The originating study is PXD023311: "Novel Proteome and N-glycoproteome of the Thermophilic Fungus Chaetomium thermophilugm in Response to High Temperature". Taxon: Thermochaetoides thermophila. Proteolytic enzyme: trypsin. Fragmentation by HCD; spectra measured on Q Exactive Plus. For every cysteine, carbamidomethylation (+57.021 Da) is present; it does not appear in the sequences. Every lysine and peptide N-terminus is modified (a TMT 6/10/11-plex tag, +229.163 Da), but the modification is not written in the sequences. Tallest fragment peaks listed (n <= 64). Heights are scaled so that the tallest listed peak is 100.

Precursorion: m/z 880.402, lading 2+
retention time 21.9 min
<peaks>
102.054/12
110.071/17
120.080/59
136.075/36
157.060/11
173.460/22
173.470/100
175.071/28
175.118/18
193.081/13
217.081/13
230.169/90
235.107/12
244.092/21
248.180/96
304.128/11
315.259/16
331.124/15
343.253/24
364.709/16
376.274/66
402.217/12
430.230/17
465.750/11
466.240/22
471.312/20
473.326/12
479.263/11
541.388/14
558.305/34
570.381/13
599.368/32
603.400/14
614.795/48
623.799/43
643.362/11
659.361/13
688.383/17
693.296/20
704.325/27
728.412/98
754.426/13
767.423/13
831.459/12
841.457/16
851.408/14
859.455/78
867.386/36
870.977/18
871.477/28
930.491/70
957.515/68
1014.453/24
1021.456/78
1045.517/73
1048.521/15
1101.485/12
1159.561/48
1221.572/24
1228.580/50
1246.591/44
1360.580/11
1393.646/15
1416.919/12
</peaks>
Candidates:
- IQQEMAN(deam)NSFSSSS	confident, 98%
Modified residues: deamidation on N7
Elemental formula: C69[13C]4H115N18[15N]O29S
Calculated monoisotopic mass: 1758.7933 Da
Intensity explained: 39%
Cleavages seen: 10 of 13
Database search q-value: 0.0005
Observed mass: 1758.789 Da
Fragment assignments: 102.05: imm E; 120.08: imm F; 175.07: y2-H2O; 193.08: y2; 230.17: whole tag; 315.26: a1; 343.25: b1; 471.31: b2; 599.37: b3; 728.41: b4; 831.46: a5; 859.46: b5; 930.49: b6; 1045.52: b7; 1159.56: b8; 1228.58: b9-H2O; 1246.59: b9